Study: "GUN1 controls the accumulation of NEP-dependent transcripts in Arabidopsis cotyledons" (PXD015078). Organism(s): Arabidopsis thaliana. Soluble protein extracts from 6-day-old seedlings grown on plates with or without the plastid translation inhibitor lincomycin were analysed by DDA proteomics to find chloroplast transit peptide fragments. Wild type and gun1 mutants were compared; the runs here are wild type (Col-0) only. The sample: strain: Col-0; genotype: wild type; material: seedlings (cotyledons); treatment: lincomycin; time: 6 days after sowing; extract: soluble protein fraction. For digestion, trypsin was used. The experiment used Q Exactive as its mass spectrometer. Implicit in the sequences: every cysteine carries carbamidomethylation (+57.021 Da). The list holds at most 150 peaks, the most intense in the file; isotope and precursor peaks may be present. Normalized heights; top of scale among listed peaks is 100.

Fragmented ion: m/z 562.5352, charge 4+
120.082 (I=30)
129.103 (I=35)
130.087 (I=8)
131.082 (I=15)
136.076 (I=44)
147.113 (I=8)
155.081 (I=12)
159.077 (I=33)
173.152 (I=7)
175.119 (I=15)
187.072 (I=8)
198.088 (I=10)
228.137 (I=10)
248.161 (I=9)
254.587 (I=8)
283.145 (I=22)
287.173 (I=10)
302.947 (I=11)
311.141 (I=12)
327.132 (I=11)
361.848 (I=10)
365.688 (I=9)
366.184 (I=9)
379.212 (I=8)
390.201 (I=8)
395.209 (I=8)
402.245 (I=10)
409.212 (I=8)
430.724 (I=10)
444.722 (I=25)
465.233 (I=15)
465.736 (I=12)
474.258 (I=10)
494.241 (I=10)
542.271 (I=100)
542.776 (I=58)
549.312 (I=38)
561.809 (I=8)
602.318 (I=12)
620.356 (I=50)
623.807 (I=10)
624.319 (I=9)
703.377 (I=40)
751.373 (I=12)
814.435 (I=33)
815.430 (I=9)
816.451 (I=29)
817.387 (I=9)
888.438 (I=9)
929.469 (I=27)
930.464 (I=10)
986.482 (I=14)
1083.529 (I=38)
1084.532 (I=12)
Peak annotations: 175.119 [y1]; 402.245 [y3]; 549.312 [y4]; 620.356 [y5]; 379.212 [y6 2+]; 814.435 [y7]; 929.469 [y8]; 465.233 [y8 2+]; 986.482 [y9]; 1083.529 [y10]; 542.271 [y10 2+]; 361.848 [y10 3+]; 623.807 [y11 2+]; 159.077 [b2]; 751.373 [b8]; 888.438 [b9]; 444.722 [b9 2+]; 198.088 [b3-H2O]; 131.082 [a2]; 155.081 [int. PG]; 228.137 [int. LN]; 327.132 [int. PGN(deam)G]; 120.082 [Imm-F]; 136.076 [Imm-Y]; 465.736 [y8 2+ isotope]; 542.776 [y10 2+ isotope]; 930.464 [y8 isotope]; 1084.532 [y10 isotope]
ID: ASGVAHEVHIYPGN(deam)GHAFLNR
Estimated probability: 99%
Elemental formula: C100H147N31O29
Calculated mass: 2246.0981 Da
Matched intensity: 67%
Bond coverage: 13 of 20
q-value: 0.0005